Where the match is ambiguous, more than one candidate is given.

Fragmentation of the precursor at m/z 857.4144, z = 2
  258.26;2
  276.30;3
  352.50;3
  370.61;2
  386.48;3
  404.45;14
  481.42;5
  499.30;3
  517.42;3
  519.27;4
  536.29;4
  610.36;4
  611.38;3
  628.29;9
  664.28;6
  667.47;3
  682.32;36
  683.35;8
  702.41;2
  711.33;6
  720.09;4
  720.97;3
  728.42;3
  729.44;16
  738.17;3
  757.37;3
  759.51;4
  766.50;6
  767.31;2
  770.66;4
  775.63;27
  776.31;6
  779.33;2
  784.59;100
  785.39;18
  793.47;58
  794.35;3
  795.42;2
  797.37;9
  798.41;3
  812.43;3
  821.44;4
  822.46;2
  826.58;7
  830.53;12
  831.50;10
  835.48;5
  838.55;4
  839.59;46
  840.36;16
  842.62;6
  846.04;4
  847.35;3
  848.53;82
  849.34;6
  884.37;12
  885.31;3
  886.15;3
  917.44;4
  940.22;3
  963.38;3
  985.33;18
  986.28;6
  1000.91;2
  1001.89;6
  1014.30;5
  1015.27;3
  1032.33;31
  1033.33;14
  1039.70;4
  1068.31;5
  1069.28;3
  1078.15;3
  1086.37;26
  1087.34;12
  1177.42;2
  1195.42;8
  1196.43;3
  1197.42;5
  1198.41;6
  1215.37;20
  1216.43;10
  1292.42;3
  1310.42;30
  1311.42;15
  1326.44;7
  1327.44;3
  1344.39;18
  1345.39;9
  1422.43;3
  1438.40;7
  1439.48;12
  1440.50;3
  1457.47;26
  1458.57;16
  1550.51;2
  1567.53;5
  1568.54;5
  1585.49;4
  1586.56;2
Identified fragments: b4 499.30, y4 519.27, b5 628.29, y5 682.32, y5+i 683.35, b6-18 711.33, b6 or y12(2+) 729.44, y6-18 779.33, b13(2+) or y13-18(2+) 784.59, y13(2+) 793.47, y6 797.37, y6+i 798.41, b7-18 812.43, b7 830.53, precursor-18(2+) 848.53, y7 884.37, y7+i 885.31, b8 917.44, y8 985.33, y8+i 986.28, b9-18 1014.30, b9 1032.33, b9+i 1033.33, y9-18 1068.31, y9 1086.37, y9+i 1087.34, b10-18 1177.42, b10 1195.42, b10+i 1196.43, y10-18 1197.42, y10-17 1198.41, y10 1215.37, y10+i 1216.43, b11-18 1292.42, b11 1310.42, b11+i 1311.42, y11-18 1326.44, y11 1344.39, y11+i 1345.39, y12-18 1439.48, y12 1457.47, y12+i 1458.57, b13-17 1550.51, y13 1585.49, y13+i 1586.56
Plausible peptides:
1. KQIEETTSDYDKEK	0.50
2. KQLEETTSDYDKEK	0.50

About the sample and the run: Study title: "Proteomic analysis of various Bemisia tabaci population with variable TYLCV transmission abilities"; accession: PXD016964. Species: Bemisia tabaci. Digested with trypsin. Instrument of acquisition: LTQ Orbitrap Velos. Fragment tolerance: 0.5 m/z.